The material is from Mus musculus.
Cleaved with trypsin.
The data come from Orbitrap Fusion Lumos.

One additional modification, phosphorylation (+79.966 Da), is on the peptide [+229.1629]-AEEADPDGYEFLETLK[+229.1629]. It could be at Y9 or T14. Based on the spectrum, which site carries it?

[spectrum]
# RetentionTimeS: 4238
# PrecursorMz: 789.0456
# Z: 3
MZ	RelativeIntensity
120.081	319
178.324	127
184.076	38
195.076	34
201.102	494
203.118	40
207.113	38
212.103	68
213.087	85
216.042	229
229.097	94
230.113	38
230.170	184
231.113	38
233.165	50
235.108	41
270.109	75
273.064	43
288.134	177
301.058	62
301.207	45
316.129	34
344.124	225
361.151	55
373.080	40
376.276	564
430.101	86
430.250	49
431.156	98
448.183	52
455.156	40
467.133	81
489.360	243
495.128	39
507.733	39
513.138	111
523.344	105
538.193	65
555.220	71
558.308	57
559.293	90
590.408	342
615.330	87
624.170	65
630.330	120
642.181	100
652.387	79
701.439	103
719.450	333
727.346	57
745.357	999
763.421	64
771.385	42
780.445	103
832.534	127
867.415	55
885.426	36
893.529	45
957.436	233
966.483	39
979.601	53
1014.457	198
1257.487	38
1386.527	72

There is a fit between y3+ at 590.408, y4+ at 719.450 and y5+ at 832.534 and Y9, and none between y3+ at 590.408, y4+ at 719.450 and y5+ at 832.534 and T14. The location is Y9: [+229.1629]-AEEADPDGY[+79.9663]EFLETLK[+229.1629].

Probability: 99%
What each peak is:
376.28 y1+
489.36 y2+
590.41 y3+
719.45 y4+
832.53 y5+
979.60 y6+
301.21 b1+
430.25 b2+
559.29 b3+
630.33 b4+
745.36 b5+
957.44 b7+
1014.46 b8+
1257.49 b9+
1386.53 b10+
701.44 y4-H2O+
727.35 b5-H2O+
213.09 int DP
270.11 int PDG
273.06 int GY[+79.9663]-CO
301.06 int GY[+79.9663]
373.08 int Y[+79.9663]E
430.10 int GY[+79.9663]E
513.14 int PDGY[+79.9663]
642.18 int PDGY[+79.9663]E
120.08 imm F
216.04 imm Y(ph)
230.17 cleaved tag